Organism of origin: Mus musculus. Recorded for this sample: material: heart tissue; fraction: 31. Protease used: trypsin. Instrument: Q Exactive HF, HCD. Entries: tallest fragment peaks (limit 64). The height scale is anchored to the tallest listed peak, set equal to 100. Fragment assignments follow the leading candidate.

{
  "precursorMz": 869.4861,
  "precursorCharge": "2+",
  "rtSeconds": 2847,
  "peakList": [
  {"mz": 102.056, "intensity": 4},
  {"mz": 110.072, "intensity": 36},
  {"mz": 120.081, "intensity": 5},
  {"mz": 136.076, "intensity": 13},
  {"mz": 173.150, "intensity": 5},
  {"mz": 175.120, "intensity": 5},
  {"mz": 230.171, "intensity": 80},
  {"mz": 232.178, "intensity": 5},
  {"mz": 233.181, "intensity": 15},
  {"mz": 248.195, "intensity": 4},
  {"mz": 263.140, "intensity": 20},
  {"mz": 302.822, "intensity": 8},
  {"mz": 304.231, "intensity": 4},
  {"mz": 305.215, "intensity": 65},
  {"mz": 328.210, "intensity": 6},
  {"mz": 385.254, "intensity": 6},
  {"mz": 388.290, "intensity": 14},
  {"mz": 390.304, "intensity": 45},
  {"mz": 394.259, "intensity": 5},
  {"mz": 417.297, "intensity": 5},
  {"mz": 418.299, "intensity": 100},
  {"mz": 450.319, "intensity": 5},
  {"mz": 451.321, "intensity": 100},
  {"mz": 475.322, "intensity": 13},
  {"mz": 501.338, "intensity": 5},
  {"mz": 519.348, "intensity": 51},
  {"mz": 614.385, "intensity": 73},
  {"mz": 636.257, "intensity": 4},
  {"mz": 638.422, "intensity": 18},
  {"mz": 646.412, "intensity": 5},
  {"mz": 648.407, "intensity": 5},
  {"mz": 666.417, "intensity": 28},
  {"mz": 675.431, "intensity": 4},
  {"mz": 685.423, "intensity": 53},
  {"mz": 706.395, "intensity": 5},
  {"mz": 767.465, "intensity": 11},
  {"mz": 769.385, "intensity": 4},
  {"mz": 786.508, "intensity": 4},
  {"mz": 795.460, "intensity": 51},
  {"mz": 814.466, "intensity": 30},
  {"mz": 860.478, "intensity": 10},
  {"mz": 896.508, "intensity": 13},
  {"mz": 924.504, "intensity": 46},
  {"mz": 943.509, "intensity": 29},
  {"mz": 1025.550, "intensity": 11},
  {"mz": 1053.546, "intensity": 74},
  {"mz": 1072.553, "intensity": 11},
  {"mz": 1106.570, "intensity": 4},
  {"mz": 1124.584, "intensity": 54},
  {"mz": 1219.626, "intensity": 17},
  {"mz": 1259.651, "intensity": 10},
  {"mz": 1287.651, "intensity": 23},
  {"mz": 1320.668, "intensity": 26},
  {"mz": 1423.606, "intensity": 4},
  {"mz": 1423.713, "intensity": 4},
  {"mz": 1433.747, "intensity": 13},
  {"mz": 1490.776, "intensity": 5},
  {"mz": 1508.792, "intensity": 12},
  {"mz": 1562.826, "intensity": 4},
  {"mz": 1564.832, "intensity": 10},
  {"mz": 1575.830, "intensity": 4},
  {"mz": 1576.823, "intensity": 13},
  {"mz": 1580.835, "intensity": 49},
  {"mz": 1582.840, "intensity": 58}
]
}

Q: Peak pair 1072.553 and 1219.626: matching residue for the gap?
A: The gap equals 147.073 and corresponds to phenylalanine (F), which has a residue mass of 147.068.

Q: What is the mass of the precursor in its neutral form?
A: 1736.958 Da. Working: subtract the proton mass 1.00728 from the m/z, then multiply by 2.

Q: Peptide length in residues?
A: Residues: 9.

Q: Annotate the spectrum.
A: 102.056 = E immonium, 120.081 = F immonium, 136.076 = Y immonium, 305.215 = tag ion, 390.304 = a1, 418.299 = b1, 451.321 = y1, 501.338 = b2-H2O, 519.348 = b2, 614.385 = y2, 638.422 = a3, 648.407 = b3-H2O, 666.417 = b3, 685.423 = y3, 767.465 = a4, 795.460 = b4, 814.466 = y4, 860.478 = prec-H2O^2+, 896.508 = a5, 924.504 = b5, 943.509 = y5, 1025.550 = a6, 1053.546 = b6, 1072.553 = y6, 1106.570 = b7-H2O, 1124.584 = b7, 1219.626 = y7, 1259.651 = a8, 1287.651 = b8, 1320.668 = y8

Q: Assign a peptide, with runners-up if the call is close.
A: [+304.2071]-LTFEEEAYK[+304.2071] - 99%

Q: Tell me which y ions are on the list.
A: y1, y2, y3, y4, y5, y6, y7 and y8.

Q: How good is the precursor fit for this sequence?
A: Theoretical m/z = 869.4814, thus error = +5.4 ppm.

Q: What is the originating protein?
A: Protein HTATIP2 (Htatip2, Q9Z2G9), residues 55 to 63.